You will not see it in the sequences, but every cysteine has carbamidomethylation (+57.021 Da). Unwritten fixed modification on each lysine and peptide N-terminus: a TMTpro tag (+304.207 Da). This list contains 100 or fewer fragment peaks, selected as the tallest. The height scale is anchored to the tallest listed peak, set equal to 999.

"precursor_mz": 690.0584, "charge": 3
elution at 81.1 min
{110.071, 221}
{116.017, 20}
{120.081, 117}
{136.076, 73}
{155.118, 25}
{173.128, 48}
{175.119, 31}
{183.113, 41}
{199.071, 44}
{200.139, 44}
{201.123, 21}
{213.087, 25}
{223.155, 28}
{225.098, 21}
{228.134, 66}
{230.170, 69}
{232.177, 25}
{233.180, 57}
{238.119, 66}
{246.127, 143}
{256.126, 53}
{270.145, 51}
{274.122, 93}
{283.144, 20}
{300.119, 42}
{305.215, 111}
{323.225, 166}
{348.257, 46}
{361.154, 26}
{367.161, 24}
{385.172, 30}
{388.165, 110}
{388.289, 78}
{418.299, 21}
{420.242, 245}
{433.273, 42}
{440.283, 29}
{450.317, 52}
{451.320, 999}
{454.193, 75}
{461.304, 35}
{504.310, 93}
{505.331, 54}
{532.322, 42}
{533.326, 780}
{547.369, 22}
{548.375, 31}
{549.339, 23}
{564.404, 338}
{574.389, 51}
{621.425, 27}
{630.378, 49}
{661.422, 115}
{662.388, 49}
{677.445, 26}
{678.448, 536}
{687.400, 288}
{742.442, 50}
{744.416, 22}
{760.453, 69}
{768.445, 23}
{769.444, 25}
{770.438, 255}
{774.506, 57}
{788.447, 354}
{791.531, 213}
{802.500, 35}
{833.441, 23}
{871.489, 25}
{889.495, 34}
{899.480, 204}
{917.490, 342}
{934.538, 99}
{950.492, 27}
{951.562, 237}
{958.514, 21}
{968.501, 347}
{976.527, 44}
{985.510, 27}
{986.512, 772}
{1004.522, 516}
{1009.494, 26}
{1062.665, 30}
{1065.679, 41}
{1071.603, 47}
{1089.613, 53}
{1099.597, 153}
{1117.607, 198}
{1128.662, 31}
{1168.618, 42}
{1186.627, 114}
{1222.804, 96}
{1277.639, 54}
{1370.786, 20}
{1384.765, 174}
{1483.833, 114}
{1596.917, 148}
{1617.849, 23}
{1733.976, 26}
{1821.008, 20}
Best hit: DLPGTESICLNIK (almost certain)
Elemental formula: C78[13C]14H156N18[15N]4O28S
Monoisotopic mass: 2067.1531 Da
Precursor error: +0.1 ppm
Intensity explained: 69%
Bonds covered: 12 of 12
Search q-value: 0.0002
Taxon: Rattus norvegicus
Measured neutral mass: 2067.153 Da
Peak assignments: {"173.128": "SI-CO internal", "183.113": "SI-H2O internal", "200.139": "LN-CO internal", "201.123": "SI internal", "228.134": "LN internal", "246.127": "IC-CO internal", "274.122": "IC internal", "305.215": "whole tag", "361.154": "SIC internal", "385.172": "PGTE internal", "388.165": "CLN internal", "420.242": "b1+", "451.320": "y1+", "505.331": "a2+", "533.326": "b2+", "564.404": "y2+", "630.378": "b3+", "661.422": "y3-NH3+", "678.448": "y3+", "687.400": "b4+", "760.453": "a5+", "770.438": "b5-H2O+", "774.506": "y4-NH3+", "788.447": "b5+", "791.531": "y4+", "889.495": "a6+", "899.480": "b6-H2O+", "917.490": "b6+", "934.538": "y5-NH3+", "951.562": "y5+", "976.527": "a7+", "986.512": "b7-H2O+", "1004.522": "b7+", "1089.613": "a8+", "1099.597": "b8-H2O+", "1117.607": "b8+", "1277.639": "b9+", "1617.849": "b12+"}

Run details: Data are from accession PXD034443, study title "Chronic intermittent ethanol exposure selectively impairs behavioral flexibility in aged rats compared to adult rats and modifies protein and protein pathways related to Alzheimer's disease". Source organism: Rattus norvegicus. The protein sample was treated with trypsin for digestion. What were the spectra measured on? Q Exactive HF.